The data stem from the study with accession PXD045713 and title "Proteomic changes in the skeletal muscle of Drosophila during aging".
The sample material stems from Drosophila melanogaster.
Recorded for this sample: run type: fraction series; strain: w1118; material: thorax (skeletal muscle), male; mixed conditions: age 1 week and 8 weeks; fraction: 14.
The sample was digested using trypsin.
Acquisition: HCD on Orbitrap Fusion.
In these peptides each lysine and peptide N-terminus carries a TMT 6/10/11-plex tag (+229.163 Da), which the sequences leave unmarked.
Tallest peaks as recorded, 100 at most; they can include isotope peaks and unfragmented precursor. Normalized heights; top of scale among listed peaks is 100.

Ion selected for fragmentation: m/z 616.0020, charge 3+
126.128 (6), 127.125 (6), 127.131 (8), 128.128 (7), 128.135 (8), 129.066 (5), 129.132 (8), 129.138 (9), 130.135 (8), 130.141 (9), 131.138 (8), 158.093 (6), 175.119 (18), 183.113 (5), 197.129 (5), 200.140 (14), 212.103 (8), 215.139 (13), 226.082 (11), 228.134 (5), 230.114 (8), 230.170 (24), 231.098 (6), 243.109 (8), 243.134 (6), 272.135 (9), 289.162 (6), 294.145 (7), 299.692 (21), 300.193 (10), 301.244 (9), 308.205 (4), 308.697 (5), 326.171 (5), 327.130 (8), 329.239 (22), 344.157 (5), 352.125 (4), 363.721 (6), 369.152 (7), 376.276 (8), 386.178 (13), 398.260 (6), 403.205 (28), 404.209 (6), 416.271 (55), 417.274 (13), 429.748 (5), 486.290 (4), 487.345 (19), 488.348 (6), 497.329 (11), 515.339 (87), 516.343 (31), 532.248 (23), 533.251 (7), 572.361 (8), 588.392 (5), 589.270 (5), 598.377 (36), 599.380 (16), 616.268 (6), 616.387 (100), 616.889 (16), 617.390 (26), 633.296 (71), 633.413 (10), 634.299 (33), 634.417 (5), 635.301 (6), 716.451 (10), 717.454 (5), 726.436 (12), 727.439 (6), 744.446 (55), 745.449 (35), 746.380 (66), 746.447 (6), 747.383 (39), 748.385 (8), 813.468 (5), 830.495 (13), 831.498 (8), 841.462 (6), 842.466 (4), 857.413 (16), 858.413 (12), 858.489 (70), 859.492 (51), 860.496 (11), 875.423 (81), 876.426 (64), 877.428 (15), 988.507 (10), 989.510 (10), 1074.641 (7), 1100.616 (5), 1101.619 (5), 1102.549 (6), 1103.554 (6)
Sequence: VSVTQNIEITENNR [0.99]
Mods: only the fixed ones
Formula: C74[13C]4H133N22[15N]O28
Monoisotopic mass: 1844.9795 Da
Explained intensity: 81%
Cleavages seen: 12 of 13
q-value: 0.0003
Neutral mass: 1844.984 Da
Order not fixed by the main ion series: T4-Q5
Fragment matches:
175.119 → y1 +R
289.162 → y2 +N
403.205 → y3 +N
532.248 → y4 +E
633.296 → y5 +T
746.380 → y6 +I
875.423 → y7 +E
988.507 → y8 +I
1102.549 → y9 +N
329.239 → b1 +V
416.271 → b2 +S
515.339 → b3 +V
744.446 → b5 +TQ
858.489 → b6 +N
1100.616 → b8 +IE
158.093 → y1-NH3
272.135 → y2-NH3
386.178 → y3-NH3
857.413 → y7-H2O
398.260 → b2-H2O
497.329 → b3-H2O
598.377 → b4-H2O
726.436 → b5-H2O
841.462 → b6-NH3
301.244 → a1
487.345 → a3
716.451 → a5
830.495 → a6
197.129 → IT-H2O internal
200.140 → NI-CO internal
212.103 → TQ-H2O internal
215.139 → IT internal
228.134 → NI internal
230.114 → TQ internal
231.098 → TE internal
243.109 → QN internal
243.134 → IE internal
344.157 → TQN internal
230.170 → tag ion
126.128 → reporter
127.125 → reporter
127.131 → reporter
128.128 → reporter
128.135 → reporter
129.132 → reporter
129.138 → reporter
130.135 → reporter
130.141 → reporter
131.138 → reporter
404.209 → y3 iso1
417.274 → b2 iso1
488.348 → a3 iso1
516.343 → b3 iso1
533.251 → y4 iso1
599.380 → b4-H2O iso1
634.299 → y5 iso1
635.301 → y5 iso2
717.454 → a5 iso1
727.439 → b5-H2O iso1
745.449 → b5 iso1
746.447 → b5 iso2
747.383 → y6 iso1
748.385 → y6 iso2
831.498 → a6 iso1
842.466 → b6-NH3 iso1
858.413 → y7-H2O iso1
859.492 → b6 iso1
860.496 → b6 iso2
876.426 → y7 iso1
877.428 → y7 iso2
989.510 → y8 iso1
1101.619 → b8 iso1
1103.554 → y9 iso1